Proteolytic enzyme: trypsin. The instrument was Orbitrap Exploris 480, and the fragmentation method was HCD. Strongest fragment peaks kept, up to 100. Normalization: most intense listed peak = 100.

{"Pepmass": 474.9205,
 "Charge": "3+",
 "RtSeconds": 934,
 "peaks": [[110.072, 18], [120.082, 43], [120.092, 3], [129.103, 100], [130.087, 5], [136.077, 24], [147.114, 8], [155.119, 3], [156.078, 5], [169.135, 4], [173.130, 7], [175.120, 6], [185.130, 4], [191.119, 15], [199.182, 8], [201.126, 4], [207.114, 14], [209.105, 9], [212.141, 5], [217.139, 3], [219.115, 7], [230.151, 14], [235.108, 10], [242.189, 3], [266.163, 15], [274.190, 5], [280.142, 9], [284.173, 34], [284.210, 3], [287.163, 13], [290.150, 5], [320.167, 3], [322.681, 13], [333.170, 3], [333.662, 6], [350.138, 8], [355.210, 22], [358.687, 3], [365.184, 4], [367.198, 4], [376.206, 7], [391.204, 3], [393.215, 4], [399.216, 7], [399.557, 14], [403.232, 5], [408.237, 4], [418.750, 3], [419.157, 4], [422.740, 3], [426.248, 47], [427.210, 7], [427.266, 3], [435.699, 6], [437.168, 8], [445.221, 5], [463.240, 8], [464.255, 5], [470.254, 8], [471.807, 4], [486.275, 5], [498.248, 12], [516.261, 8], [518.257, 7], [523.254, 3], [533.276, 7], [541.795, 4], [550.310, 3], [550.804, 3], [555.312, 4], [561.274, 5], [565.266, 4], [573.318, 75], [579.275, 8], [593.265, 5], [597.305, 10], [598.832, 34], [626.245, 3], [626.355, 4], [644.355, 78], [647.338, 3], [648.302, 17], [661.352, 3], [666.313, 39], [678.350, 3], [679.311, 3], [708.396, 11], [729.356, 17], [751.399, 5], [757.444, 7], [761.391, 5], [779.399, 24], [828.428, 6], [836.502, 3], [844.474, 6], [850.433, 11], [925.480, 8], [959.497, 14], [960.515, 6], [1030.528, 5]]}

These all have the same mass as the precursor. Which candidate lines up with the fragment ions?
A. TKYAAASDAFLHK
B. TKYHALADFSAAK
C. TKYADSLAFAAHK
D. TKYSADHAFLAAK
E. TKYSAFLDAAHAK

C; TKYADSLAFAAHK. The number of matched b and y ions is 9 for A, 6 for B, 23 for C, 9 for D and 8 for E.

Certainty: 99%
Fragment annotation:
m/z 147.114: y1
m/z 284.173: y2
m/z 355.210: y3
m/z 426.248: y4
m/z 573.318: y5
m/z 287.163: y5++
m/z 644.355: y6
m/z 322.681: y6++
m/z 757.444: y7
m/z 844.474: y8
m/z 422.740: y8++
m/z 959.497: y9
m/z 1030.528: y10
m/z 597.305: y11++
m/z 661.352: y12++
m/z 230.151: b2
m/z 393.215: b3
m/z 464.255: b4
m/z 579.275: b5
m/z 666.313: b6
m/z 333.662: b6++
m/z 779.399: b7
m/z 850.433: b8
m/z 129.103: y1-H2O
m/z 130.087: y1-NH3
m/z 266.163: y2-H2O
m/z 408.237: y4-H2O
m/z 212.141: b2-H2O
m/z 561.274: b5-H2O
m/z 648.302: b6-H2O
m/z 761.391: b7-H2O
m/z 751.399: a7
m/z 173.130: internal SL-CO
m/z 185.130: internal LA
m/z 191.119: internal AF-CO
m/z 201.126: internal SL
m/z 207.114: internal YA-CO
m/z 209.105: internal AH
m/z 219.115: internal AF
m/z 235.108: internal YA
m/z 280.142: internal AAH
m/z 290.150: internal AFA
m/z 350.138: internal YAD
m/z 427.210: internal FAAH
m/z 437.168: internal YADS
m/z 110.072: imm(H)
m/z 120.082: imm(F)
m/z 136.077: imm(Y)